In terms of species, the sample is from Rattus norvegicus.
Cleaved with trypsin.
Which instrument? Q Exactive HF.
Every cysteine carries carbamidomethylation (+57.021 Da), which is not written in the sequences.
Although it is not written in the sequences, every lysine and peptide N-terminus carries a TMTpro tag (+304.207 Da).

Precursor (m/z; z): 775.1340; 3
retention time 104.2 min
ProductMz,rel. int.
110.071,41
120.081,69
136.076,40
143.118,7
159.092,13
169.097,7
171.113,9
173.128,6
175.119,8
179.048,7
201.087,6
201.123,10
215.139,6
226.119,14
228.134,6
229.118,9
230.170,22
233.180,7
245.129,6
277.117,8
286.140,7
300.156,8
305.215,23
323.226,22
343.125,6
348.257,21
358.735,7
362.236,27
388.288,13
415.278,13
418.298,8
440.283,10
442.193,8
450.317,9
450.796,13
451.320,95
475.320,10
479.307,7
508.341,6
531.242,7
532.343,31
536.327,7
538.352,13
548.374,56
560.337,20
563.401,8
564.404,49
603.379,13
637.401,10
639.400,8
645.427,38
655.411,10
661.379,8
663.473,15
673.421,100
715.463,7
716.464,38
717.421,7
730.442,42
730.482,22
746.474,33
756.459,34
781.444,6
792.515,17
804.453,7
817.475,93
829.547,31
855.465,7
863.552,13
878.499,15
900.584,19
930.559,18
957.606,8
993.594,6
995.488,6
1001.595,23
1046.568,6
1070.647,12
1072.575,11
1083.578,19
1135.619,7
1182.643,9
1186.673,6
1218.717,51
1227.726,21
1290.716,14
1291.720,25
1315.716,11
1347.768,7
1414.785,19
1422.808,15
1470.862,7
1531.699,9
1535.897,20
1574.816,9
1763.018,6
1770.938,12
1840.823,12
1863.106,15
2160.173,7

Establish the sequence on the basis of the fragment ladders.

Precursor m/z 775.1340 at 3+ works out to 2322.380 Da neutral mass.

Beginning at water plus a proton (19.018), read the y ions from the C-terminus:
y1 451.320: +432.302 = K(+304.21)
y2 564.404: +113.084 = L/I
y3 663.473: +99.069 = V
y4 792.515: +129.042 = E
y5 863.552: +71.037 = A
MH+ exceeds the last y ion by 1459.84, corresponding to a gap that this step does not resolve

b-ion series, N-terminus onward, starting at 1.007 (a proton):
b2 532.343: +531.336 = possibly A + R, or L/I + N, or Q + V, after taking off the terminal +304.21
b3 603.379: +71.036 = A
b4 716.464: +113.085 = L/I
b5 829.547: +113.083 = L/I
b6 900.584: +71.037 = A
b7 957.606: +57.022 = G
b9 1218.717: +261.111 = possibly F + N
b10 1347.768: +129.051 = E

Across the two ladders, b 1347.768 to the complement of y 863.552: 113.07 = L/I

From these steps alone: [gap 531.336]ALLAG[gap 261.111]ELAEVLK. L = Leu or Ile.

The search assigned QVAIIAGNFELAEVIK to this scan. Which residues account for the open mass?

The gap of 531.336 is [TMTpro]-QV, calculated 531.334.
The gap of 261.111 is NF, calculated 261.111.
Calculated mass 2322.381 Da; observed 2322.380 Da.

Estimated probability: 99%
Annotation:
| m/z | ion |
|---|---|
| 120.081 | F immonium |
| 300.156 | internal-AEV |
| 305.215 | tag ion |
| 451.320 | y1 |
| 532.343 | b2 |
| 564.404 | y2 |
| 603.379 | b3 |
| 663.473 | y3 |
| 716.464 | b4 |
| 792.515 | y4 |
| 829.547 | b5 |
| 863.552 | y5 |
| 900.584 | b6 |
| 957.606 | b7 |
| 1218.717 | b9 |
| 1347.768 | b10 |